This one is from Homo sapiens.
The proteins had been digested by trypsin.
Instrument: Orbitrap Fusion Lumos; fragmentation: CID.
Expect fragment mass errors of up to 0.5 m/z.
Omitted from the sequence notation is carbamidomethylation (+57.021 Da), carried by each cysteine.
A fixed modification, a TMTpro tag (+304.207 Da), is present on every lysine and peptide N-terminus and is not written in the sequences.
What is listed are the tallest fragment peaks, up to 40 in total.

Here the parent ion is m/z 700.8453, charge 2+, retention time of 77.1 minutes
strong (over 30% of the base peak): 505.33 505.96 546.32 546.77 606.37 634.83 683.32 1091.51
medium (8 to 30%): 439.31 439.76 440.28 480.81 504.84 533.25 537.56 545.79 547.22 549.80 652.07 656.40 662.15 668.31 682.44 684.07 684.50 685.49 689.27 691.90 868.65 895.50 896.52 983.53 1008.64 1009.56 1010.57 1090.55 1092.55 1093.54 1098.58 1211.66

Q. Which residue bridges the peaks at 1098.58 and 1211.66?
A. Subtraction gives 113.08, which matches the residue mass of leucine or isoleucine (L/I) (113.08).

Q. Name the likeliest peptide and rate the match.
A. LDTAYDDLGN 98%

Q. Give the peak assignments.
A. 505.33 a2, 533.25 y5 or b2, 606.37 a3, 691.90 precursor-H2O++, 868.65 b5 or y8, 983.53 y9 or b6, 1098.58 b7, 1211.66 b8

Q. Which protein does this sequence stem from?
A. Dipeptidyl peptidase 1 (CTSC, P53634), residues 71 to 80.

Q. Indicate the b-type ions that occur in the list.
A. b7 and b8.